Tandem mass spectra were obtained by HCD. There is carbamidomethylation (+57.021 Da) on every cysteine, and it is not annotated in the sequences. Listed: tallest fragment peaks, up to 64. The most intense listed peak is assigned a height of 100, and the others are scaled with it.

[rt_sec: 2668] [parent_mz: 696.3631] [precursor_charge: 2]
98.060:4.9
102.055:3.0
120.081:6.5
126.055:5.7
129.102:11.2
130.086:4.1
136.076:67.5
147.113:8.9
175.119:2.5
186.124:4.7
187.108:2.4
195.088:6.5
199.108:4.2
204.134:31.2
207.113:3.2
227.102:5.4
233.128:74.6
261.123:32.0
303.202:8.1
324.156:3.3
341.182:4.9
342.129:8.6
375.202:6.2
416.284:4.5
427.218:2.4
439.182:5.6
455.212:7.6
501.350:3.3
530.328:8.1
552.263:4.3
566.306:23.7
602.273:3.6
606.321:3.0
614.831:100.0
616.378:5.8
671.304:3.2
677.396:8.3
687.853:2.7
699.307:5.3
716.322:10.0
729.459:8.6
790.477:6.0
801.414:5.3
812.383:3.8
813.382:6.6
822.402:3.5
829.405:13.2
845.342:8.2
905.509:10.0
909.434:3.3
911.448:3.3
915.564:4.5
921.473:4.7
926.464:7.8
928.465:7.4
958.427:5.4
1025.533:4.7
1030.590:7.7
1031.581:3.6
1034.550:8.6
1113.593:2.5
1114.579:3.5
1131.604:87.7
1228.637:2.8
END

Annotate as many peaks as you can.
immonium E at 102.06; immonium F at 120.08; y1-H2O at 129.10; y1-NH3 at 130.09; immonium Y at 136.08; y1 at 147.11; y2-H2O at 186.12; y2-NH3 at 187.11; int(PE-CO) at 199.11; y2 at 204.13; int(PE) at 227.10; a2 at 233.13; b2 at 261.12; y3 at 303.20; int(PPE) at 324.16; int(PED) at 342.13; int(IFN) at 375.20; y4 at 416.28; int(PPED) at 439.18; int(PEDI) at 455.21; y5 at 530.33; int(PPEDI) at 552.26; y10(2+) at 566.31; y11-NH3(2+) at 606.32; y11(2+) at 614.83; y6 at 677.40; precursor-NH3(2+) at 687.85; int(PEDIFN) at 716.32; y7 at 790.48; y8 at 905.51; b8-H2O at 958.43; y9 at 1034.55; y10-H2O at 1113.59; y10-NH3 at 1114.58; y10 at 1131.60

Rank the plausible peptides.
YPPEDIFNLVGK, probability 0.99